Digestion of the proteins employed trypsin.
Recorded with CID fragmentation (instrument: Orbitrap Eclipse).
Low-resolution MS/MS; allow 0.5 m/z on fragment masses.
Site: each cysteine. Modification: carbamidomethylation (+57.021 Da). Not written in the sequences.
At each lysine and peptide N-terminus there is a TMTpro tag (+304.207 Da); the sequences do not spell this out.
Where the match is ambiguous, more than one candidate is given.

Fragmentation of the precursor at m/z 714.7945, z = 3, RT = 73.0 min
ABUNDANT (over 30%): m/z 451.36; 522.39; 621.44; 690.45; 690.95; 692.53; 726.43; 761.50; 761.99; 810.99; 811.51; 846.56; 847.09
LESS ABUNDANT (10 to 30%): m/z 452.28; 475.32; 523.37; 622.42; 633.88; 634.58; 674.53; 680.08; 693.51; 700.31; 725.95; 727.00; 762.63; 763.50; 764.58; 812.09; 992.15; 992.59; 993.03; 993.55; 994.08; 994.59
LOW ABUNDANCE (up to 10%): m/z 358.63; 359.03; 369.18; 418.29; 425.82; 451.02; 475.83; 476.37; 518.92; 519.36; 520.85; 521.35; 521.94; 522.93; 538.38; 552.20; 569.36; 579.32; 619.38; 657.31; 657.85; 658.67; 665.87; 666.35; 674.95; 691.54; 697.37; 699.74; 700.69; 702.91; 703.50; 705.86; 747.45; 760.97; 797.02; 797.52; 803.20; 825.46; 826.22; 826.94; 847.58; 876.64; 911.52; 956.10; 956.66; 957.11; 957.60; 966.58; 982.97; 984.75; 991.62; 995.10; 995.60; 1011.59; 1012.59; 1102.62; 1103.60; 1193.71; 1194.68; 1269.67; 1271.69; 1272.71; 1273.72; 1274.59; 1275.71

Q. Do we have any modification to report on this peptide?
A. No, none to report.

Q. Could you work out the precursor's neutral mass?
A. 2141.362 Da, found by subtracting 1.00728 from the m/z and multiplying the difference by 3.

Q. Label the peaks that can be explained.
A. y(1) = 451.36, y(1) isotope = 452.28, b(3)²⁺ = 475.32, y(2) = 522.39, y(3) = 621.44, y(3) isotope = 622.42, b(6)²⁺ = 633.88, y(4)-H2O = 674.53, b(7)²⁺ = 690.45, y(4) = 692.53, y(11)²⁺ = 703.50, b(8)²⁺ = 726.43, b(9)²⁺ = 761.50, y(5) = 763.50, y(5) isotope = 764.58, b(10)²⁺ = 811.51, b(11)²⁺ = 846.56, y(6) = 876.64, y(9) = 1193.71, y(9) isotope = 1194.68

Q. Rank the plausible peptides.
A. {"KLVSTELAAVAK": "99%"}